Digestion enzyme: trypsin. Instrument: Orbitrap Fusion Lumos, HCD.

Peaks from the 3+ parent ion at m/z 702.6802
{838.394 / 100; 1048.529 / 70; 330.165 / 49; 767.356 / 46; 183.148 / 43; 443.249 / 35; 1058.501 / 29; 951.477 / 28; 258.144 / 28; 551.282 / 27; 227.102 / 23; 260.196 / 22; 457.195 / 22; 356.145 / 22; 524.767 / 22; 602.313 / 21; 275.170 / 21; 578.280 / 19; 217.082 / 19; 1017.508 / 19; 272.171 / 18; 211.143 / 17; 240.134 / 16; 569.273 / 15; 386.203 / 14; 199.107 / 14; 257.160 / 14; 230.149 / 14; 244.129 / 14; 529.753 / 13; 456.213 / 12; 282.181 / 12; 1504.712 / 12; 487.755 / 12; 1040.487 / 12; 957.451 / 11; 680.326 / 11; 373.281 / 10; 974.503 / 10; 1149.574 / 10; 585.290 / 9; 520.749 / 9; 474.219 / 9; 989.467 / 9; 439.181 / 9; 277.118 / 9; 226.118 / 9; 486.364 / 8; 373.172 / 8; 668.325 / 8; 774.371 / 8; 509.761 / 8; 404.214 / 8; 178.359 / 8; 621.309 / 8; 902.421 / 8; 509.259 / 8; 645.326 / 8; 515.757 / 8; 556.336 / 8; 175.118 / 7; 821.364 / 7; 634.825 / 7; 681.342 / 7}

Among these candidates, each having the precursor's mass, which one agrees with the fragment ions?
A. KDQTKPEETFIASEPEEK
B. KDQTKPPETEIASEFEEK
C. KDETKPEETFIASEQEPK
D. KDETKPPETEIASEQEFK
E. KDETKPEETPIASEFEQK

Pick E, KDETKPEETPIASEFEQK.

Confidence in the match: 99%
Matched peaks: 183.148 (internal PI-CO); 199.107 (internal TP); 211.143 (internal PI); 217.082 (internal SE); 226.118 (b2-H2O); 227.102 (b2-NH3); 230.149 (internal TK); 244.129 (b2); 257.160 (y2-H2O); 258.144 (y2-NH3); 275.170 (y2); 277.118 (internal EF); 282.181 (internal PIA); 356.145 (b3-NH3); 373.172 (b3); 386.203 (y3-H2O); 404.214 (y3); 456.213 (b4-H2O); 457.195 (b4-NH3); 474.219 (b4); 520.749 (b9-H2O 2+); 524.767 (y9 2+); 529.753 (b9 2+); 551.282 (y4); 569.273 (b10-H2O 2+); 578.280 (b10 2+); 585.290 (b5-NH3); 602.313 (b5); 634.825 (b11 2+); 645.326 (internal PIASEF); 680.326 (y5); 767.356 (y6); 821.364 (y7-NH3); 838.394 (y7); 951.477 (y8); 957.451 (b8); 989.467 (y17 2+); 1040.487 (b9-H2O); 1048.529 (y9); 1058.501 (b9); 1149.574 (y10); 1504.712 (y13)